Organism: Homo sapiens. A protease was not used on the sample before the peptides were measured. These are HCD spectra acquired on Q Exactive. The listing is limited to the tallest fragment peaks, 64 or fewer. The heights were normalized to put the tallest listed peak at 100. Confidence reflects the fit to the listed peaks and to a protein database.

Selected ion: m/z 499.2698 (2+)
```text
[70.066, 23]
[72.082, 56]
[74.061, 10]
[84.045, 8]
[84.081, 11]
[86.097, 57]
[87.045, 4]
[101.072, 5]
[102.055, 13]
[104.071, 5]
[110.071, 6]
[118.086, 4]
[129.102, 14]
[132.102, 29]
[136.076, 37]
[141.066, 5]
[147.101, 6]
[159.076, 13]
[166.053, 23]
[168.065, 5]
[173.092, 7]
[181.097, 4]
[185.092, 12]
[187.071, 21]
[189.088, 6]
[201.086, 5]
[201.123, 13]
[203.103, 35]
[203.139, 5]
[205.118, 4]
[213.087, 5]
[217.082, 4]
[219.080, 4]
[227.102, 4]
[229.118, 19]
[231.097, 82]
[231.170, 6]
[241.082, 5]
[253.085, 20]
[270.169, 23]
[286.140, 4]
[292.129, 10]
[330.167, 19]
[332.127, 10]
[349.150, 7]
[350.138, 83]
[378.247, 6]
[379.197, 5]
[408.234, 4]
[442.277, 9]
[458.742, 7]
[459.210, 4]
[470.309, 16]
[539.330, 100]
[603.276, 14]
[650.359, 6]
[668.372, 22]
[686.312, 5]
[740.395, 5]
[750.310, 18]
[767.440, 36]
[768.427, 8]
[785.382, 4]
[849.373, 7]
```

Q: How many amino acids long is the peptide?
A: Length: 9 residues.

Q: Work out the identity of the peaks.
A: 132.102: y1 | 442.277: y4 | 539.330: y5 | 270.169: y5(2+) | 668.372: y6 | 767.440: y7 | 231.097: b2 | 330.167: b3 | 459.210: b4 | 650.359: y6-H2O | 213.087: b2-H2O | 74.061: a1 | 203.103: a2 | 201.123: internal-EV-CO | 227.102: internal-EP | 229.118: internal-EV | 408.234: internal-PPGR | 70.066: Imm-P | 72.082: Imm-V | 84.045: Imm-E-H2O | 86.097: Imm-L/I | 102.055: Imm-E

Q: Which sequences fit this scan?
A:
#1 TEVEPPGRL, 99%